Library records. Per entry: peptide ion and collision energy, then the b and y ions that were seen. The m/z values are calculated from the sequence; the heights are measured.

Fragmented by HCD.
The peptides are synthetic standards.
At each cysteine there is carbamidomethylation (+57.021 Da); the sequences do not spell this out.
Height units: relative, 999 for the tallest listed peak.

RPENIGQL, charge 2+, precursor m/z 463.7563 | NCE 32
132.102; I=300 = y1
249.127; I=30 = b4^2
254.161; I=100 = b2
260.160; I=30 = y2
305.669; I=30 = b5^2
334.180; I=80 = b6^2
383.204; I=130 = b3
398.209; I=20 = b7^2
497.247; I=999 = b4
610.331; I=509 = b5
667.352; I=749 = b6
795.411; I=500 = b7

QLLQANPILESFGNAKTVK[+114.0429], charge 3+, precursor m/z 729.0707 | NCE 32
242.150; I=380 = b2
261.156; I=799 = y1
355.234; I=220 = b3
360.224; I=100 = y2
461.272; I=220 = y3
483.293; I=130 = b4
554.330; I=130 = b5
589.367; I=280 = y4
660.404; I=210 = y5
668.373; I=999 = b6
759.420; I=120 = y13^2
765.425; I=130 = b7
774.447; I=240 = y6
831.468; I=709 = y7
878.509; I=300 = b8
915.989; I=120 = y16^2
972.531; I=200 = y17^2
978.537; I=400 = y8
1065.569; I=480 = y9
1194.611; I=360 = y10
1307.695; I=310 = y11
1517.832; I=70 = y13

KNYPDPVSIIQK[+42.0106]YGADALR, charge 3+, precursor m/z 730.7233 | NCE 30
136.074; I=110 = immonium Y
175.119; I=90 = y1
288.203; I=40 = y2
358.174; I=20 = b6^2
359.240; I=190 = y3
383.198; I=40 = y7^2
406.208; I=60 = b3
407.708; I=10 = b7^2
451.224; I=80 = b8^2
468.251; I=40 = y8^2
474.267; I=120 = y4
507.766; I=20 = b9^2
532.280; I=80 = y9^2
545.304; I=110 = y5
564.308; I=10 = b10^2
588.822; I=60 = y10^2
602.326; I=859 = y6
618.288; I=210 = b5
688.880; I=20 = y12^2
713.390; I=170 = b12^2
715.341; I=60 = b6
765.389; I=999 = y7
814.409; I=100 = b7
901.441; I=170 = b8
916.465; I=20 = b16^2
935.495; I=569 = y8
1014.525; I=370 = b9
1063.553; I=490 = y9
1127.609; I=160 = b10
1176.637; I=170 = y10
1255.668; I=80 = b11
1376.753; I=40 = y12

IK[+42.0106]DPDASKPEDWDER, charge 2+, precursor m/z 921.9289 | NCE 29
175.119; I=100 = y1
284.197; I=320 = b2
304.162; I=659 = y2
399.224; I=549 = b3
605.268; I=290 = y4
611.304; I=40 = b5
616.781; I=70 = y10^2
682.341; I=110 = b6
720.295; I=70 = y5
722.821; I=999 = y12^2
769.373; I=90 = b7
780.334; I=170 = y13^2
865.387; I=160 = y14^2
897.468; I=30 = b8
946.390; I=979 = y7
1074.485; I=140 = y8
1161.517; I=210 = y9
1232.554; I=170 = y10
1238.590; I=30 = b11
1347.581; I=40 = y11
1444.634; I=360 = y12
1539.696; I=90 = b13
1559.661; I=160 = y13

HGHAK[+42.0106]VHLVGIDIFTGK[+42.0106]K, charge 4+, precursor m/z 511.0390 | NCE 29
147.113; I=40 = y1
195.088; I=70 = b2
238.147; I=30 = y4^2
311.682; I=60 = y5^2
317.218; I=40 = y2
360.202; I=30 = b10^3
374.240; I=190 = y3
405.212; I=180 = b7^2
436.239; I=80 = b12^3
461.754; I=130 = b8^2
475.287; I=440 = y4
510.790; I=30 = y9^2
511.288; I=250 = b9^2
539.799; I=220 = b10^2
573.289; I=10 = b5
596.341; I=70 = b11^2
622.356; I=280 = y5
635.363; I=20 = y17^3
653.854; I=999 = b12^2
672.358; I=40 = b6
710.396; I=150 = b13^2
735.440; I=40 = y6
809.417; I=40 = b7
850.467; I=10 = y7

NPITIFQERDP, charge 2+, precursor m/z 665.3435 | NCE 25
116.071; I=110 = y1
212.103; I=200 = b2
231.098; I=70 = y2
325.187; I=599 = b3
387.199; I=100 = y3
426.235; I=230 = b4
452.730; I=20 = y7^2
503.254; I=20 = y8^2
516.241; I=190 = y4
539.319; I=60 = b5
550.298; I=60 = b9^2
559.796; I=70 = y9^2
607.812; I=210 = b10^2
608.322; I=430 = y10^2
644.300; I=270 = y5
686.387; I=60 = b6
791.368; I=779 = y6
814.446; I=30 = b7
904.452; I=410 = y7
1005.500; I=999 = y8
1099.589; I=50 = b9
1118.584; I=140 = y9
1214.616; I=60 = b10